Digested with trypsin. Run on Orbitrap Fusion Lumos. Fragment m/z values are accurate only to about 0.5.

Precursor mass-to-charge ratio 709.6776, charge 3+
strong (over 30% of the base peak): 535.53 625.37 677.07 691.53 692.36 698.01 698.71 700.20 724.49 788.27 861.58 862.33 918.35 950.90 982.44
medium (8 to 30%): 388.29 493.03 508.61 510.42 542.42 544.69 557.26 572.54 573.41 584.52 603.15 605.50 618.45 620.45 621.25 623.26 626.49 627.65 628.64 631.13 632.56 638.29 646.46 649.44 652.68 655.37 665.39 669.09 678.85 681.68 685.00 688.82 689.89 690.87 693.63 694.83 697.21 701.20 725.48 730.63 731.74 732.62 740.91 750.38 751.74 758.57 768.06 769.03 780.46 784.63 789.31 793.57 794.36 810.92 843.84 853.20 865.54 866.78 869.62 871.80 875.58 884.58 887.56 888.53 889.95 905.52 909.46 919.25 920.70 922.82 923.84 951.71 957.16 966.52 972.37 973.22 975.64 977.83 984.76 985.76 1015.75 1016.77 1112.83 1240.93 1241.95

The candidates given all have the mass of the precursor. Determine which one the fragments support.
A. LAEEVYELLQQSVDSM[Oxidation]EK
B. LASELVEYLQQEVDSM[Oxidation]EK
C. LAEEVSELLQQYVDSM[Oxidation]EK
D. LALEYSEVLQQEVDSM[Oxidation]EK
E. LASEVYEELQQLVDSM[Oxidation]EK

C: LAEEVSELLQQYVDSM[Oxidation]EK.

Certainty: confident
Annotated peaks: 493.03 b9²⁺, 510.42 y4, 542.42 b5, 572.54 y9²⁺, 625.37 y5, 626.49 y5 isotope, 724.49 y6, 725.48 y6 isotope, 758.57 b7, 793.57 y13²⁺, 853.20 b15²⁺, 887.56 y7, 888.53 y7 isotope, 972.37 y16²⁺, 984.76 b9, 985.76 b9 isotope, 1112.83 b10